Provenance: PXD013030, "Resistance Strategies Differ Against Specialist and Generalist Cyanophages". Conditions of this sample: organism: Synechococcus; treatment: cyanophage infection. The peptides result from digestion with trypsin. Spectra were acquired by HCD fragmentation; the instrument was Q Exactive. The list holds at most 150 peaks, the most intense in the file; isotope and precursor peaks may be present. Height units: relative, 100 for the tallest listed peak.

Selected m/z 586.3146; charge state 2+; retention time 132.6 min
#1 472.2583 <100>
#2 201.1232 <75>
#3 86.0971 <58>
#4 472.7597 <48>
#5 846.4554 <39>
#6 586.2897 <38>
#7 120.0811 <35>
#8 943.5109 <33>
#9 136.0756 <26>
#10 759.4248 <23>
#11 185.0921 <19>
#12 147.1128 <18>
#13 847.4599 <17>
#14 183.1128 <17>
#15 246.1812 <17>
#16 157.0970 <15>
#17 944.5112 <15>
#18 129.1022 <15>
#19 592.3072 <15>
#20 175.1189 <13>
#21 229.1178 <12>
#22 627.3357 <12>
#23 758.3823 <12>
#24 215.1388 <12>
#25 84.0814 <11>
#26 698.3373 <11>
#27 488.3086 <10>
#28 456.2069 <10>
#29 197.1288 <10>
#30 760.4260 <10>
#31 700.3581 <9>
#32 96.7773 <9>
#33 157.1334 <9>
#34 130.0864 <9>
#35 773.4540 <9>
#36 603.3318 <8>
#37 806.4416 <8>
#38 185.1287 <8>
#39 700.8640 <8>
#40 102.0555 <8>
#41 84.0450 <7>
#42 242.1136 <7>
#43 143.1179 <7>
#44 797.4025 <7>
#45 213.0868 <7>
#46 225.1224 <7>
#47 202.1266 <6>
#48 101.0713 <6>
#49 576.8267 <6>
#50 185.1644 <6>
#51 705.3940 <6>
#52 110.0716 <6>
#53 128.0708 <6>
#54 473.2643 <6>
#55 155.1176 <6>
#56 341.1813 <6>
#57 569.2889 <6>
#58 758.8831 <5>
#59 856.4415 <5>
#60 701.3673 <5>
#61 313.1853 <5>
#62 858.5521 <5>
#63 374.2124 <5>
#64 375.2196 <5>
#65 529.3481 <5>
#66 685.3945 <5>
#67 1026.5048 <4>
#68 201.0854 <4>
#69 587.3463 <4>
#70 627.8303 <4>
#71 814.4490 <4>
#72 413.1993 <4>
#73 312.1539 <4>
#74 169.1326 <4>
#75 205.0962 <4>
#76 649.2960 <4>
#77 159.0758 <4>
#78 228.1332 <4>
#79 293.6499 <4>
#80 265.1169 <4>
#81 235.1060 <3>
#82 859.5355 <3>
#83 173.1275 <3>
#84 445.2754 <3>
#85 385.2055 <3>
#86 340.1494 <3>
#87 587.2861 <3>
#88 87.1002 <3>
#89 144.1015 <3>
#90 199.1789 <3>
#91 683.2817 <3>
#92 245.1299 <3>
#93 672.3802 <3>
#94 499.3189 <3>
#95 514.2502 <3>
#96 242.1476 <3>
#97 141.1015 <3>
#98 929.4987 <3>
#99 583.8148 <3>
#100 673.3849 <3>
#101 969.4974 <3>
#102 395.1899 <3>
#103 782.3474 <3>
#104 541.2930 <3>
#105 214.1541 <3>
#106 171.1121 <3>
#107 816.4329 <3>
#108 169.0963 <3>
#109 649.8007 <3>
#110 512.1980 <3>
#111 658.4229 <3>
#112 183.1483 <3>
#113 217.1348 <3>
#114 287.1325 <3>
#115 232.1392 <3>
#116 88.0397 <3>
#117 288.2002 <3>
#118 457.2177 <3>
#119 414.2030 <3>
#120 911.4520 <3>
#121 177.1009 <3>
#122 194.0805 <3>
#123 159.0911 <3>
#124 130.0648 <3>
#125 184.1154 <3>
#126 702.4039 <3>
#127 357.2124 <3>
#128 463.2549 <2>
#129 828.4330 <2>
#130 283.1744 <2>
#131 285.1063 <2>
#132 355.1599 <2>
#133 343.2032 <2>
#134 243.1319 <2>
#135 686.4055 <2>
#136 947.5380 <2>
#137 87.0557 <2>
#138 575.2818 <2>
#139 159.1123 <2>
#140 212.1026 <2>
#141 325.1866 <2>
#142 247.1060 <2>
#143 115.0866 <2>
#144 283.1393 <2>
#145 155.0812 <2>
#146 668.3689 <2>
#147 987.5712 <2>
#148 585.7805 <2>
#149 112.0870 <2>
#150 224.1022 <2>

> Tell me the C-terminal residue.
Lysine, K.

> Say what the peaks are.
472.2583 y9^2, 201.1232 a2, 86.0971 imm. L/I, 472.7597 y9^2 13C, 846.4554 y8, 943.5109 y9, 759.4248 y7, 185.0921 int PS, 147.1128 y1, 847.4599 y8 13C, 246.1812 y2, 157.0970 int GV, 944.5112 y9 13C, 129.1022 y1-H2O, 229.1178 b2, 215.1388 int IE-CO, 84.0814 imm. K-NH3, 488.3086 y4, 456.2069 int PSGVD, 760.4260 y7 13C, 130.0864 y1-NH3, 603.3318 y5, 102.0555 imm. E, 84.0450 imm. E-H2O, 242.1136 int PSG, 797.4025 b8, 225.1224 int IE-H2O, 202.1266 a2 13C, 473.2643 y9^2 13C2, 341.1813 int PSGV, 569.2889 b6, 413.1993 b4, 385.2055 a4, 87.1002 imm. L/I 13C, 395.1899 b4-H2O, 541.2930 a6, 88.0397 a1, 457.2177 int PSGVD 13C, 702.4039 y6, 357.2124 y3-H2O, 463.2549 y9-H2O^2, 243.1319 int IE, 224.1022 int PSG-H2O

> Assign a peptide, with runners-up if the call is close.
DLPSGVDIEVK - 0.99

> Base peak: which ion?
The identity of the m/z 472.2583 peak is y9^2: the last 9 residues (PSGVDIEVK), charge 2+.